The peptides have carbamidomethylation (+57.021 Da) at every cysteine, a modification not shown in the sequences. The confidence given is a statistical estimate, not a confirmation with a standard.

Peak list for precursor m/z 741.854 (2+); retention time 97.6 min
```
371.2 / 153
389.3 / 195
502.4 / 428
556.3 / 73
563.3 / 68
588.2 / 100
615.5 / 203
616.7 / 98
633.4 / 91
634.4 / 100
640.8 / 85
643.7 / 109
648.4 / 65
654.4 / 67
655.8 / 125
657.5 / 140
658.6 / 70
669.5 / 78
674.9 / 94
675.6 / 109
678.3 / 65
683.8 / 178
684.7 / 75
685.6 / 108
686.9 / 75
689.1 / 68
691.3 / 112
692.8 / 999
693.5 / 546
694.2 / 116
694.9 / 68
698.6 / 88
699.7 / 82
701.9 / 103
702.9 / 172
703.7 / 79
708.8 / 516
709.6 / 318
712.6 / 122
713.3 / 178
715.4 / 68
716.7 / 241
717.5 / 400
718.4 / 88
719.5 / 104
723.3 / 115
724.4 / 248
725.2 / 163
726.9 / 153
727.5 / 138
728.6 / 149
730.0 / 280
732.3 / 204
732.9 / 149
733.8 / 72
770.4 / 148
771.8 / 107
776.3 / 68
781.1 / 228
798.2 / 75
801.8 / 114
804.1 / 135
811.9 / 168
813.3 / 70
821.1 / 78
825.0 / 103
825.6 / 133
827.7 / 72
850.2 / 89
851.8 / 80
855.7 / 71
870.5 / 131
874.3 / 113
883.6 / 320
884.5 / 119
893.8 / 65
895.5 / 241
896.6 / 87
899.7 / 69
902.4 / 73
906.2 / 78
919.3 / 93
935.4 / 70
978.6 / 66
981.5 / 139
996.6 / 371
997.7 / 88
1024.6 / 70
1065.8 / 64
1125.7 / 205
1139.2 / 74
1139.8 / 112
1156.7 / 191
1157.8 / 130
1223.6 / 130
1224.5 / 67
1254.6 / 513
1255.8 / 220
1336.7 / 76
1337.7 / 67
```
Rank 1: VEDDES[Phospho]LLLELK (99%)
Elemental formula: C61H104N13O27P
Calculated monoisotopic mass: 1481.6902 Da
Backbone bonds with an ion: 9 of 11
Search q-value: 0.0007
Protein's organism: Mus musculus
Precursor neutral mass: 1481.693 Da
Matched peaks:
* 389.3 = y3
* 502.4 = y4
* 588.2 = b5
* 615.5 = y5
* 616.7 = y5 isotope
* 692.8 = parent-H3PO4^2
* 728.6 = y6
* 732.9 = parent-H2O^2
* 770.4 = b7-H3PO4
* 895.5 = y7
* 896.6 = y7 isotope
* 981.5 = b8
* 996.6 = b9-H3PO4
* 997.7 = b9-H3PO4 isotope
* 1024.6 = y8
* 1156.7 = y10-H3PO4
* 1157.8 = y10-H3PO4 isotope
* 1223.6 = b10
* 1224.5 = b10 isotope
* 1254.6 = y10
* 1255.8 = y10 isotope
* 1336.7 = b11
* 1337.7 = b11 isotope

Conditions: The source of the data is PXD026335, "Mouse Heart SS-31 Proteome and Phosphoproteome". The sample analysed here came from Mus musculus. The sample was digested using trypsin. Precursor fragmentation: CID. The fragment scans are low resolution (about ±0.5 m/z).